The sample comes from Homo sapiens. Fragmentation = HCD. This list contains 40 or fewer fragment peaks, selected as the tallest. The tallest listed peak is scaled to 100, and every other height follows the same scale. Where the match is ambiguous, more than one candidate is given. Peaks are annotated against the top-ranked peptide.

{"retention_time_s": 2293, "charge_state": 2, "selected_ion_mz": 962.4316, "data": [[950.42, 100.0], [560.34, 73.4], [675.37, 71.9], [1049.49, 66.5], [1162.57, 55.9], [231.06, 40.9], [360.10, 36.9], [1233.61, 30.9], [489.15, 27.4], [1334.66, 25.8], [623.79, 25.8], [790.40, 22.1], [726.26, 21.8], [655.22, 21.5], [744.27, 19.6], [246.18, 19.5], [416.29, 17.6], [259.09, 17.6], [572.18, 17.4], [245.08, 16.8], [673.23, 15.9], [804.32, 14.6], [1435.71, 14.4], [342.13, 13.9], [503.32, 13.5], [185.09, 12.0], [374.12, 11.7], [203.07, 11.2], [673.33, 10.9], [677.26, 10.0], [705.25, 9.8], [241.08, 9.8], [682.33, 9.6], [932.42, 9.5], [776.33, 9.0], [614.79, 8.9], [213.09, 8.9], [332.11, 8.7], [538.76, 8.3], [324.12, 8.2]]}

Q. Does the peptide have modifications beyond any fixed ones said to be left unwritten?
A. Yes (carbamidomethylation on C10 and deamidation on N12).

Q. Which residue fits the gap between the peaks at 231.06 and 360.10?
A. Peak-to-peak difference 129.04; matches glutamate (E), residue mass 129.04.

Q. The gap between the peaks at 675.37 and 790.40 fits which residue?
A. The observed gap, 115.03, agrees with the residue mass of aspartate (D), 115.03.

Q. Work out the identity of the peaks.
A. 950.42 y9 | 560.34 y6 | 675.37 y7 | 1049.49 y10 | 1162.57 y11 | 231.06 b2 | 360.10 b3 | 1233.61 y12 | 489.15 b4 | 1334.66 y13 | 790.40 y8 | 744.27 b7-H2O | 246.18 y2 | 416.29 y4 | 259.09 int EE | 572.18 b5-H2O | 245.08 int DE | 673.23 b6-H2O | 1435.71 y14 | 503.32 y5 | 374.12 int DEE | 203.07 a2 | 241.08 int EE-H2O | 932.42 y9-H2O | 332.11 a3

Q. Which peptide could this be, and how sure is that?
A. DDEETTALVC[Carbamidomethyl]DN[Deamidated]GSGLVK
Posterior probability: 99%
Other possibilities: none

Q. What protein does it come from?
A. Actin, alpha cardiac muscle 1 (ACTC1, P68032), residues 3 to 20.

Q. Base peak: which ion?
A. m/z 950.42 is due to y9, that is, the last 9 residues (CDNGSGLVK), charge 1+.

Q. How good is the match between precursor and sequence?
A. Calculated m/z: 962.4280; error: +3.7 ppm.